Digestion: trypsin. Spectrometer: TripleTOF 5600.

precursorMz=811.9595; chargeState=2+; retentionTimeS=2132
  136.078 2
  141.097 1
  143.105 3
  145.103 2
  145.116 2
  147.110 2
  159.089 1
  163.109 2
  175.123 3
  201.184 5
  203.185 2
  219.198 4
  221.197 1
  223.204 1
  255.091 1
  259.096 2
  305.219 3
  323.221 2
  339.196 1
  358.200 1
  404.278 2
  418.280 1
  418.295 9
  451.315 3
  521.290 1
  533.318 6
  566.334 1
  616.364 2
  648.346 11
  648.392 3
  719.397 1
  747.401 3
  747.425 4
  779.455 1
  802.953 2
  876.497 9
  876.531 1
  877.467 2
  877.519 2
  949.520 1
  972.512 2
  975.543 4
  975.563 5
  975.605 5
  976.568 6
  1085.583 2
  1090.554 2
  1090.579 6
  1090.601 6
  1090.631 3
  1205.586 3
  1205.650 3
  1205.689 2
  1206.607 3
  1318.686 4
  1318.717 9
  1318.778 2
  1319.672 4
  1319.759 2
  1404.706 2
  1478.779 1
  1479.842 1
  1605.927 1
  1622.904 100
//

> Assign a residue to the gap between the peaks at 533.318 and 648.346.
Spacing 115.028 -> aspartate (D), residue mass 115.027.

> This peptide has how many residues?
Length: 12 residues.

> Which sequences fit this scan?
[iTRAQ8plex]-LDDVPAGIYSLR (prob. 99%)

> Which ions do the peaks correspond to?
* 136.078 = immonium Y
* 418.295 = b1
* 533.318 = b2
* 648.346 = b3
* 747.425 = b4
* 779.455 = y7
* 802.953 = prec-H2O(2+)
* 876.497 = y8
* 972.512 = b7
* 975.563 = y9
* 1090.579 = y10
* 1622.904 = prec

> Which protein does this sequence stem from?
Cyclase family protein (Ahy_A09g042167, A0A445BEY7), residues 507 to 518; it is shared, with other genes numbering 3.